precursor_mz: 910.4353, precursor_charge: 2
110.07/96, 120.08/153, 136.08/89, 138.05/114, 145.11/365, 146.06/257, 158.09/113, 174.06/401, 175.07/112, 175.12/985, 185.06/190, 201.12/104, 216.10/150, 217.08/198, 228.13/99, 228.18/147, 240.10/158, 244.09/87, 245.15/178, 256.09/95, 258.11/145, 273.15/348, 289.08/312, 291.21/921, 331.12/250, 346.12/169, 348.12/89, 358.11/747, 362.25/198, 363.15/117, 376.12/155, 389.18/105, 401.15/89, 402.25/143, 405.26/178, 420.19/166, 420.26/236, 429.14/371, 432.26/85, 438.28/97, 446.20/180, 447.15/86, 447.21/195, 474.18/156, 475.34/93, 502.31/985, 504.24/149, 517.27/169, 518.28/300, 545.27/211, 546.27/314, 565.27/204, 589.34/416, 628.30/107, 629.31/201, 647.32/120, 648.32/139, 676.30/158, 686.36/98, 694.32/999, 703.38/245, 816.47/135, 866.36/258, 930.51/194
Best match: [+42.0106]-MDSASQDINLNSPNK[+144.1021], firm
Modified residues: acetylation on the N-terminus and an iTRAQ 4-plex tag on K15 | Theoretical neutral mass: 1818.8540 Da | Precursor error: +1.1 ppm | Species: Mus musculus | Order taken from the database: S5-I8
Fragment assignments: 145.11: tag ion, 146.06: a1, 174.06: b1, 289.08: b2, 291.21: y1, 331.12: int. SQD, 348.12: a3, 358.11: b3-18, 376.12: b3, 405.26: y2, 429.14: b4-18, 447.15: b4, 502.31: y3, 589.34: y4, 686.36: y5-17, 703.38: y5, 816.47: y6, 930.51: y7

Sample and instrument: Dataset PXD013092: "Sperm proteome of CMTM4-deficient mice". Taxon: Mus musculus. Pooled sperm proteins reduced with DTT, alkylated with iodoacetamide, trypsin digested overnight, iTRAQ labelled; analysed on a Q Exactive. The sample: material: sperm; itraq mix: Cmtm4 knockout and wild type. Proteins were proteolysed with trypsin. Data acquired on Q Exactive.